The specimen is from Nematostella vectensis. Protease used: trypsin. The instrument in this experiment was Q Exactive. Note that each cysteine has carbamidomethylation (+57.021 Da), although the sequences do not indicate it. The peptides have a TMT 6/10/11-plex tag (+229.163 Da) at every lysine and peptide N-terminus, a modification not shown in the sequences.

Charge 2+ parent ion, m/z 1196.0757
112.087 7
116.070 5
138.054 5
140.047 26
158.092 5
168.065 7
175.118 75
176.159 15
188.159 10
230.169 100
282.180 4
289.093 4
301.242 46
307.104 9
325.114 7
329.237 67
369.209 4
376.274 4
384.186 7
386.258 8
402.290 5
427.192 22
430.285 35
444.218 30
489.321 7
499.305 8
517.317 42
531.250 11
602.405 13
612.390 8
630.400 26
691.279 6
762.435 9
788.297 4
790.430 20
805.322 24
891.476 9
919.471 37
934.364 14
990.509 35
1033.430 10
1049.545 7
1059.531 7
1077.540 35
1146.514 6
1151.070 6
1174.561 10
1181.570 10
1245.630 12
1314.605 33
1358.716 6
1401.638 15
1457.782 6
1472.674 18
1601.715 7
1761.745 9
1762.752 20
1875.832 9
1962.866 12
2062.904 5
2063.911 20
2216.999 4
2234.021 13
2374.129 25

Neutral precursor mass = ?
It is 2390.137 Da, since (m/z − 1.00728) × 2 gives that value.

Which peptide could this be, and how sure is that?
{"VTSLCEASPALVENCSPGDR": "99%"}

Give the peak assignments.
{"112.087": "Imm-R-NH3", "158.092": "y1-NH3", "175.118": "y1", "230.169": "whole tag", "282.180": "internal PAL", "301.242": "a1", "329.237": "b1", "369.209": "internal SPAL", "402.290": "a2", "427.192": "y4-NH3", "430.285": "b2", "444.218": "y4", "489.321": "a3", "499.305": "b3-H2O", "517.317": "b3", "531.250": "y5", "602.405": "a4", "612.390": "b4-H2O", "630.400": "b4", "691.279": "y6", "762.435": "a5", "788.297": "y7-NH3", "790.430": "b5", "805.322": "y7", "891.476": "a6", "919.471": "b6", "934.364": "y8", "990.509": "b7", "1033.430": "y9", "1049.545": "a8", "1059.531": "b8-H2O", "1077.540": "b8", "1146.514": "y10", "1245.630": "b10", "1314.605": "y12", "1358.716": "b11", "1401.638": "y13", "1457.782": "b12", "1472.674": "y14", "1601.715": "y15", "1761.745": "y16", "2062.904": "y19"}

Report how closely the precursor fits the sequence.
Calculation gives m/z 1196.0777, hence an error of -1.7 ppm.

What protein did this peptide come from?
Microtubule-actin cross-linking factor 1 (NEMVEDRAFT_v1g189121, A7SF35), residues 228 to 247 (not unique: other genes encoding it, 1).

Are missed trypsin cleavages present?
It has none.

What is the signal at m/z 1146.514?
The peak at m/z 1146.514 belongs to y10, i.e. the last 10 residues (LVENCSPGDR), charge 1+.